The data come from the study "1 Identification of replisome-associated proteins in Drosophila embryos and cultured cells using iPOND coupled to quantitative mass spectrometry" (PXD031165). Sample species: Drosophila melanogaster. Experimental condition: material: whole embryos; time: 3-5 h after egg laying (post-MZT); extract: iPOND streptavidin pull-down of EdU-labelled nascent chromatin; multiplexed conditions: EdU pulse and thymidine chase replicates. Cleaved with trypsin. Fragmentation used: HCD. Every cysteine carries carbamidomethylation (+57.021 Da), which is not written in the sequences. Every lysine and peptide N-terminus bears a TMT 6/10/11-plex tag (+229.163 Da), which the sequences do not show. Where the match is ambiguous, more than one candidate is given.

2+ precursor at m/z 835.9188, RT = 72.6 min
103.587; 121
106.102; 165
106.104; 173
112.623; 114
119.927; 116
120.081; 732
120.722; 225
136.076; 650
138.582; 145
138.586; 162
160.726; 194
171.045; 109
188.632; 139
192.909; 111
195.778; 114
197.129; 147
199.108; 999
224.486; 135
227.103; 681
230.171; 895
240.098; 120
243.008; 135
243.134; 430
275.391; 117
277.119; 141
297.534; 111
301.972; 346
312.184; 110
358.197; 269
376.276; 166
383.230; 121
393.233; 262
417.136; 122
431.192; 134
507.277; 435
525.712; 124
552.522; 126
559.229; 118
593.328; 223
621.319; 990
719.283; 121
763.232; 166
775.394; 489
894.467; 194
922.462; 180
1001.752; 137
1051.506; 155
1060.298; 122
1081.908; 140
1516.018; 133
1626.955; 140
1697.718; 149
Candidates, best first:
1. YNNPGFEYVPEL | firm, 99%
Calculated mass: 1669.8191 Da | Share of listed intensity explained: 47% | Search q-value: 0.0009 | Source protein: Regulatory protein zeste (Dmel\CG15107, A0A0B4KFV4) | Taxon: Drosophila melanogaster | Observed mass: 1669.823 Da
Peak annotations:
ion	m/z
imm F	120.081
imm Y	136.076
whole tag	230.171
y2-H2O	243.134
y3	358.197
b1	393.233
int. PGFE	431.192
b2	507.277
a3	593.328
b3	621.319
b5	775.394
a6	894.467
b6	922.462
b7	1051.506